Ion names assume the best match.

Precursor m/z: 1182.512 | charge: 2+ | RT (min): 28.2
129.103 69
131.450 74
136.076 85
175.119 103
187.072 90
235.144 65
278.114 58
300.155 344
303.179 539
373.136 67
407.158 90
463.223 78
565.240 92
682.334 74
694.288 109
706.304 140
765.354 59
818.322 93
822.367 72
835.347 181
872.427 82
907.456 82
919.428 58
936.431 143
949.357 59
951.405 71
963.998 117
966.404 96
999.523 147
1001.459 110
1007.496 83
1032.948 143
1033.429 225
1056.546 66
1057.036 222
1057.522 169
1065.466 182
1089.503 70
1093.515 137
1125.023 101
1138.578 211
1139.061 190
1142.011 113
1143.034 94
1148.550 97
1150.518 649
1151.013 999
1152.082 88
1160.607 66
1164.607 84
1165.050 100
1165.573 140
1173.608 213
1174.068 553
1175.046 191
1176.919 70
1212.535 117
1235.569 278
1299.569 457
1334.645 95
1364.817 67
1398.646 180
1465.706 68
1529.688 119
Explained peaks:
175.119 y(1) +R
303.179 y(2) +Q
565.240 y(4) +M[Oxidation]D
694.288 y(5) +E
822.367 y(6) +K
936.431 y(7) +N
1212.535 y(9) +FE
1398.646 y(11) +VS
1529.688 y(12) +M
765.354 y(12) 2+
951.405 y(15) 2+ +NEE
1032.948 y(16) 2+ +Y
1089.503 y(17) 2+ +I
1125.023 y(18) 2+ +A
187.072 b(2) +DA
300.155 b(3) +I
463.223 b(4) +Y
706.304 b(6) +NE
835.347 b(7) +E
966.404 b(8) +M
1065.466 b(9) +V
1299.569 b(11) +SF
872.427 y(7)-CH4SO
1235.569 y(10)-CH4SO
1334.645 y(11)-CH4SO
818.322 b(7)-NH3
949.357 b(8)-NH3
1150.518 p-CH4SO 2+
373.136 internal NEE
407.158 internal YNE
136.076 Y immonium
1151.013 p-CH4SO 2+ isotope
Leading candidate: DAIYNEEMVSFENKEM[Oxidation]DQR
Confidence in the match: 99%
Theoretical neutral mass: 2363.0046 Da
Bond coverage: 16 of 18
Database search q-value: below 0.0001
Species: Methanococcus maripaludis
Order taken from the database: N5-E6, M16-D17

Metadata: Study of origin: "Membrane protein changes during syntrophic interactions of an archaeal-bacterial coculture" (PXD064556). Species in the dataset: Nitratidesulfovibrio vulgaris str. Hildenborough and Methanococcus maripaludis S2. Sample conditions: treatment: monoculture; material: whole cells; medium: CCMA medium, anaerobic, 37 °C; time: stationary phase. The protease used was trypsin. The peptide ions were fragmented by HCD; the mass spectrometer was Orbitrap Exploris 480.